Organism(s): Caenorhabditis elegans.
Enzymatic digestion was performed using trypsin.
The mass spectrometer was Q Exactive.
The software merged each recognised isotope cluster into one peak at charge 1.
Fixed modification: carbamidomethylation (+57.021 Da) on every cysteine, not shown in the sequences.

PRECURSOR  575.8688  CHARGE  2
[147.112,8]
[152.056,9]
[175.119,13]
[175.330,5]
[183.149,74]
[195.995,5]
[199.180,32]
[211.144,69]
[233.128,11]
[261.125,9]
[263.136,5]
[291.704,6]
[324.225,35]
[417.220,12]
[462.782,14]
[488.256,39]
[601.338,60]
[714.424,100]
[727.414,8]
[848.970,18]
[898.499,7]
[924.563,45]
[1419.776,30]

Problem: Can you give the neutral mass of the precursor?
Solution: It comes to 1149.723 Da, via (m/z − 1.00728) × 2.

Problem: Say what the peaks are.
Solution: y1+ 175.119, int LP-CO 183.149, a2+ 199.180, int LP 211.144, b3+ 324.225, y4+ 417.220, y9++ 462.782, y5+ 488.256, y6+ 601.338, y7+ 714.424, y9+ 924.563

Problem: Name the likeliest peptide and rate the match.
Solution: LLPIILAGANR
Match probability: 0.99

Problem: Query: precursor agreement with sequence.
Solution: From the calculated m/z, 575.8690, an error of -0.3 ppm follows.

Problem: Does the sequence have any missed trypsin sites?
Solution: No site was missed.